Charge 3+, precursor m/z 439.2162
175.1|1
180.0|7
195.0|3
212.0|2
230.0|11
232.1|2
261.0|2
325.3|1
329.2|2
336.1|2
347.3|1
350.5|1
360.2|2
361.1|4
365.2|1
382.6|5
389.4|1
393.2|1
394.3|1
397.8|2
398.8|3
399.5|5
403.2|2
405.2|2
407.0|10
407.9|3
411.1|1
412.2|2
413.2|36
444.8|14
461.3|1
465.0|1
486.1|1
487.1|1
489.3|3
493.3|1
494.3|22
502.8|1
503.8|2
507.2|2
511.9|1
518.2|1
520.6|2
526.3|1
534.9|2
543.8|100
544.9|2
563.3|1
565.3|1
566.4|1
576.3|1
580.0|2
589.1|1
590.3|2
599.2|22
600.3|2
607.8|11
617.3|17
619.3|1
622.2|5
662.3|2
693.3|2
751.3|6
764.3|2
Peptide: TQVVHES[Formyl]FQGR
Match probability: 90%
Could also be: none in contention
PTMs: formylation on S7
Error: -3.7 ppm
Bond coverage: 6 of 10
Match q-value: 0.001
Neutral mass: 1314.627 Da
Stretches of unproven order: S7-R11
Matched peaks:
175.1|1 = n/a
180.0|7 = n/a
195.0|3 = n/a
212.0|2 = b2-H2O
230.0|11 = b2
232.1|2 = n/a
261.0|2 = n/a
325.3|1 = n/a
329.2|2 = b3
336.1|2 = n/a
347.3|1 = n/a
350.5|1 = n/a
360.2|2 = n/a
361.1|4 = n/a
365.2|1 = n/a
382.6|5 = n/a
389.4|1 = n/a
393.2|1 = n/a
394.3|1 = n/a
397.8|2 = n/a
398.8|3 = n/a
399.5|5 = n/a
403.2|2 = n/a
405.2|2 = n/a
407.0|10 = n/a
407.9|3 = n/a
411.1|1 = n/a
412.2|2 = n/a
413.2|36 = n/a
444.8|14 = y7 2+
461.3|1 = n/a
465.0|1 = n/a
486.1|1 = n/a
487.1|1 = n/a
489.3|3 = n/a
493.3|1 = n/a
494.3|22 = y8 2+
502.8|1 = n/a
503.8|2 = n/a
507.2|2 = n/a
511.9|1 = n/a
518.2|1 = n/a
520.6|2 = n/a
526.3|1 = n/a
534.9|2 = n/a
543.8|100 = y9 2+
544.9|2 = n/a
563.3|1 = n/a
565.3|1 = n/a
566.4|1 = n/a
576.3|1 = n/a
580.0|2 = n/a
589.1|1 = n/a
590.3|2 = n/a
599.2|22 = y10-NH3 2+ or y10-H2O 2+
600.3|2 = n/a
607.8|11 = y10 2+
617.3|17 = n/a
619.3|1 = n/a
622.2|5 = y5
662.3|2 = n/a
693.3|2 = n/a
751.3|6 = y6
764.3|2 = n/a

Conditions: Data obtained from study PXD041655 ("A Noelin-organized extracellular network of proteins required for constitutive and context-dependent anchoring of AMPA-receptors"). Species in the dataset: Mus musculus and Rattus norvegicus. Proteins were cut into peptides with trypsin. The technique used to fragment the peptides was CID. Fragment m/z values are accurate only to about 0.5.